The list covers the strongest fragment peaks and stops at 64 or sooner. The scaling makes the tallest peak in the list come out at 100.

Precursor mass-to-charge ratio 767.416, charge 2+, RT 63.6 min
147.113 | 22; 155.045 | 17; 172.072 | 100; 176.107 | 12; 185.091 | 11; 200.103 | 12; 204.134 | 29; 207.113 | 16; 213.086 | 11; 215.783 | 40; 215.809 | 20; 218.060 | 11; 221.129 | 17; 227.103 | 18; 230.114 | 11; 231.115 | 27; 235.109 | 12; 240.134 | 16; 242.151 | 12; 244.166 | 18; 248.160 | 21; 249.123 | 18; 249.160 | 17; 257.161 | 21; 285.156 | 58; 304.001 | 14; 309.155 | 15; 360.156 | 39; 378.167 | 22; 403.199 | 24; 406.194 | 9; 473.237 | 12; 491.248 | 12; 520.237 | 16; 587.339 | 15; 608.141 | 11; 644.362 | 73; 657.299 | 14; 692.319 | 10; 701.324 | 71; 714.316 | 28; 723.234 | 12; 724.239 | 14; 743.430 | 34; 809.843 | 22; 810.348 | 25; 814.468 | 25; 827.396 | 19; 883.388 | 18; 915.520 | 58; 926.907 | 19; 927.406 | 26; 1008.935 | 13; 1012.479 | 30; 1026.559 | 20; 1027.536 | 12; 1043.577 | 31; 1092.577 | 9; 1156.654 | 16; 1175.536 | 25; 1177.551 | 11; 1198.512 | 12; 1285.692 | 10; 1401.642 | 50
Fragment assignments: 147.113: y1 +K, 248.160: y2 +T, 587.339: y5 +PEI, 644.362: y6 +G, 743.430: y7 +V, 814.468: y8 +A, 915.520: y9 +T, 1043.577: y10 +Q, 1156.654: y11 +L, 1285.692: y12 +E, 249.123: b2 +FT, 378.167: b3 +E, 491.248: b4 +L, 231.115: b2-H2O, 360.156: b3-H2O, 473.237: b4-H2O, 221.129: a2
Candidate: FTELQTAVGPEITK, probability 0.99
Elemental formula: C69H112N16O23
Taxon: Bos taurus
Order not fixed by the main ion series: F1-T2, P10-I12

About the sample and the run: The sample comes from Bos taurus. The sample: material: testes parenchyma. Digestion: trypsin. Instrument: Q Exactive, HCD.